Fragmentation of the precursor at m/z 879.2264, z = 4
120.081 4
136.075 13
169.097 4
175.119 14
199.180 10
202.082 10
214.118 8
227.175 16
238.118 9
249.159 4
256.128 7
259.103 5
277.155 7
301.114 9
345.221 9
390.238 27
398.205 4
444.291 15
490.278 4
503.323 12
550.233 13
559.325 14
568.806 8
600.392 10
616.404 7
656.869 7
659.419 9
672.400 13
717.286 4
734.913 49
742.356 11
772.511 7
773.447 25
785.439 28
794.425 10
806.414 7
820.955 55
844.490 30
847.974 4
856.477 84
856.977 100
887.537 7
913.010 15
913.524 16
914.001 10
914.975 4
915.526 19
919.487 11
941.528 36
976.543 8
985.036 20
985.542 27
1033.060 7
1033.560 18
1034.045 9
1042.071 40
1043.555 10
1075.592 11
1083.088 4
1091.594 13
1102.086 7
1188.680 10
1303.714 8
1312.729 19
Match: LLYLLDGMLDGQVNSGIAATPASAAAATLDVAVRR - fairly high
Modifications: none
Theoretical neutral mass: 3512.8661 Da
Matched intensity: 68%
Bond coverage: 16 of 34
Source protein: Polyamine deacetylase HDAC10 (HDAC10, Q969S8)
Location: 463-497
Precursor neutral mass: 3512.876 Da
Ion assignments:
120.081 4 ?
136.075 13 immonium Y
169.097 4 internal-PA
175.119 14 y1
199.180 10 a2
202.082 10 internal-NS
214.118 8 internal-VN
227.175 16 b2
238.118 9 internal-PAS-H2O
249.159 4 internal-LY-CO
256.128 7 internal-PAS
259.103 5 internal-NSG
277.155 7 internal-LY
301.114 9 internal-DGQ
345.221 9 ?
390.238 27 b3
398.205 4 internal-PASAA
444.291 15 ?
490.278 4 y15(3+)
503.323 12 b4
550.233 13 ?
559.325 14 ?
568.806 8 ?
600.392 10 y5
616.404 7 b5
656.869 7 ?
659.419 9 ?
672.400 13 ?
717.286 4 ?
734.913 49 y15(2+)
742.356 11 ?
772.511 7 ?
773.447 25 ?
785.439 28 y16(2+)
794.425 10 ?
806.414 7 ?
820.955 55 y17(2+)
844.490 30 ?
847.974 4 ?
856.477 84 y18(2+)
856.977 100 y18(2+)+i
887.537 7 ?
913.010 15 y19(2+)
913.524 16 ?
914.001 10 ?
914.975 4 ?
915.526 19 ?
919.487 11 b8
941.528 36 y20(2+)
976.543 8 y21-NH3(2+)
985.036 20 y21(2+)
985.542 27 y21(2+)+i
1033.060 7 y22-H2O(2+)
1033.560 18 y22-NH3(2+)
1034.045 9 ?
1042.071 40 y22(2+)
1043.555 10 ?
1075.592 11 ?
1083.088 4 y23-NH3(2+)
1091.594 13 y23(2+)
1102.086 7 ?
1188.680 10 ?
1303.714 8 ?
1312.729 19 ?

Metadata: Species of origin: Homo sapiens. Protein digestion was performed with trypsin. Fragmentation by HCD.